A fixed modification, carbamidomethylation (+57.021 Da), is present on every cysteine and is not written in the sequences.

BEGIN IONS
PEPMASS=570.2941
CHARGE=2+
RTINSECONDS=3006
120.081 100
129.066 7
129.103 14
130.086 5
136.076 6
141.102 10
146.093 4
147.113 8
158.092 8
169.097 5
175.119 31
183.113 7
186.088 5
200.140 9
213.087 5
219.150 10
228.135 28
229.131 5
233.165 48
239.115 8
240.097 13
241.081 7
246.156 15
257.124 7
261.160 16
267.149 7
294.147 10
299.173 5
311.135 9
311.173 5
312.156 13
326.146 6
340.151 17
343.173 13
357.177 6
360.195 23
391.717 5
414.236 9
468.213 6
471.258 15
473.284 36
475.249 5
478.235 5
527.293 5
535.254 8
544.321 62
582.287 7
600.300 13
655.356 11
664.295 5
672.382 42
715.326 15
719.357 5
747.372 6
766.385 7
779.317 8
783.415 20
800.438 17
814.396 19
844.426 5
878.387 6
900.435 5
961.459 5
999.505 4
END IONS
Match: (pyro)-QEVQQALNAR (confidence 99%)
Modifications: cyclisation to pyroglutamate on the N-terminus
Molecular formula: C47H78N16O17
Source protein: Phenylalanine--tRNA ligase alpha subunit (pheS, B4ETL0)
Protein's organism: Proteus mirabilis
Measured neutral mass: 1138.574 Da
Stretches of unproven order: Q1-E2, L7-N8
Peaks accounted for:
- y1-NH3, 158.092
- y1, 175.119
- a2, 213.087
- y2-NH3, 229.131
- b2, 241.081
- y2, 246.156
- internal-ALN, 299.173
- a3, 312.156
- b3, 340.151
- y3-NH3, 343.173
- internal-EVQ, 357.177
- b4, 468.213
- y4, 473.284
- y5-NH3, 527.293
- y5, 544.321
- y6-NH3, 655.356
- y6, 672.382
- y7-NH3, 783.415
- y7, 800.438

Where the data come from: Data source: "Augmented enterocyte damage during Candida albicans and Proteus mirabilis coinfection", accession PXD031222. The study covers Candida albicans and Proteus mirabilis HI4320. Experimental condition: strain: HI4320; medium: KBM cell culture medium; treatment: none (unconditioned medium); time: 5 h. Digestion enzyme: trypsin. The mass spectrometer was Q Exactive HF.